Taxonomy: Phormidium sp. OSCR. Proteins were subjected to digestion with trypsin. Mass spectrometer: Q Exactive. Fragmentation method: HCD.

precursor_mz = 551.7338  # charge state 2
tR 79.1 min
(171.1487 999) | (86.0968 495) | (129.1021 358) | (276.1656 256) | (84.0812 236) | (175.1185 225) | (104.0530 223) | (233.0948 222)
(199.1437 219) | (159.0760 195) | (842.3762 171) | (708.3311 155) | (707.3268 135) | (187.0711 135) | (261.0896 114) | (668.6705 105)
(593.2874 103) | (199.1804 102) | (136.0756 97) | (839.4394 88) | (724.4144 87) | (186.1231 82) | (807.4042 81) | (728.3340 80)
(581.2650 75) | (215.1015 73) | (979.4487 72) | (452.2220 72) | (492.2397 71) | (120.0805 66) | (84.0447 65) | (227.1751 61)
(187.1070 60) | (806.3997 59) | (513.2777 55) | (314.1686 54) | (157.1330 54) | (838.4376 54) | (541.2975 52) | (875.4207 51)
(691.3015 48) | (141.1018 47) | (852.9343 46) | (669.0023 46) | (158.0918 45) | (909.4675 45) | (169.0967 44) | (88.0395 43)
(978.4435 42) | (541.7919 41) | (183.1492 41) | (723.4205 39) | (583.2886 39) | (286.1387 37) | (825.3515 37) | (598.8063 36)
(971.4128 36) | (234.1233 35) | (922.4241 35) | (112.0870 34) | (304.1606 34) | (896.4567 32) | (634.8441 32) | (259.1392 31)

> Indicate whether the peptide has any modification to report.
Modifications to report: none.

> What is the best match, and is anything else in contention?
MENFENYR
How sure: 99%

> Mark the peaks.
imm. E-H2O = 84.0447, imm. M = 104.0530, imm. R-NH3 = 112.0870, imm. F = 120.0805, imm. Y = 136.0756, y1-NH3 = 158.0918, y1 = 175.1185, a2 = 233.0948, b2 = 261.0896, y3 = 452.2220, y4 = 581.2650, y5 = 728.3340, y6-NH3 = 825.3515, y6 = 842.3762, y7 = 971.4128